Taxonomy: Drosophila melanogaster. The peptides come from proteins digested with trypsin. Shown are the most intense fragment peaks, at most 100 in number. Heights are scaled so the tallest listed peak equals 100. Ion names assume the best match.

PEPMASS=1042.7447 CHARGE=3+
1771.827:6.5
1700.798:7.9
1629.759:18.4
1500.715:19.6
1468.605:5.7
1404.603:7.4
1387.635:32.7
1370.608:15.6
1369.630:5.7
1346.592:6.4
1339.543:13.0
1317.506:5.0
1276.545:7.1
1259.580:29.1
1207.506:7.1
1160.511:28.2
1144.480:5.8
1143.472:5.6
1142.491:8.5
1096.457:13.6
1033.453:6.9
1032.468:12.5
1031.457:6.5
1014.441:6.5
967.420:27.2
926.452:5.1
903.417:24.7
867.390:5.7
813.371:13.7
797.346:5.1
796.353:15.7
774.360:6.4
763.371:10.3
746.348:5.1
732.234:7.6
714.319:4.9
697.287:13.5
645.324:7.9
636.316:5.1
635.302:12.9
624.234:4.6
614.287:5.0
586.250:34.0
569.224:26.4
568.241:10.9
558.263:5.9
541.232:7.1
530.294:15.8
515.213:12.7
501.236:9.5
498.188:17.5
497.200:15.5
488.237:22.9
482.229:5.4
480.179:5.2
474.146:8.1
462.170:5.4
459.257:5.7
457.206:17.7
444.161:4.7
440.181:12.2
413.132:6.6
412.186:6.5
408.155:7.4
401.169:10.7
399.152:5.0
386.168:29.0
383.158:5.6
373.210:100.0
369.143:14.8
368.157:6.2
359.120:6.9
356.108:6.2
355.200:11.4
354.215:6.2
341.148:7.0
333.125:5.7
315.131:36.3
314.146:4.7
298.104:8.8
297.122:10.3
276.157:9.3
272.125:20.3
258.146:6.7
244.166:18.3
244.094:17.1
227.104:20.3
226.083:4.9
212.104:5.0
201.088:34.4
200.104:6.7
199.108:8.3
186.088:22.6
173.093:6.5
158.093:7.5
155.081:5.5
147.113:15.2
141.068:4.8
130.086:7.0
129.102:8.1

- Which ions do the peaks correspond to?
  147.113 y1 +K | 276.157 y2 +E | 373.210 y3 +P | 488.237 y4 +D | 635.302 y5 +F | 763.371 y6 +Q | 967.420 y8 +GM[+15.9949] | 1096.457 y9 +E | 1339.543 y11 +DQ | 201.088 b2 +AE | 272.125 b3 +A | 401.169 b4 +E | 515.213 b5 +N | 586.250 b6 +A | 813.371 b8 +QV | 129.102 y1-H2O | 130.086 y1-NH3 | 258.146 y2-H2O | 355.200 y3-H2O | 746.348 y6-NH3 | 1032.468 y9-CH4SO | 1207.506 y10-NH3 | 1346.592 y12-CH4SO | 383.158 b4-H2O | 497.200 b5-H2O | 498.188 b5-NH3 | 568.241 b6-H2O | 569.224 b6-NH3 | 697.287 b7-NH3 | 796.353 b8-NH3 | 867.390 b9-NH3 | 173.093 a2 | 158.093 int. NA-CO | 186.088 int. NA | 199.108 int. PE-CO | 200.104 int. AQ | 226.083 int. EN-H2O | 227.104 int. PE | 244.094 int. EN | 297.122 int. AEN-H2O | 314.146 int. NAQ | 315.131 int. AEN | 333.125 int. GM[+15.9949]Q | 359.120 int. AGDD | 386.168 int. AENA | 462.170 int. QEGM[+15.9949]

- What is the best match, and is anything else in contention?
  AEAENAQVAGDDDEEDGADQEGM[+15.9949]QFDPEK
Estimated probability: 0.99
Could also be: n/a

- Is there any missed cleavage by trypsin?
  No.

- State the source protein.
  Eukaryotic translation initiation factor 2 subunit 1 (eIF2alpha, P41374), residues 291 to 319.

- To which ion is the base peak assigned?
  The peak at m/z 373.210 comes from y3, that is, the last 3 residues (PEK), charge 1+.

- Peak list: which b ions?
  b2, b3, b4, b5, b6 and b8.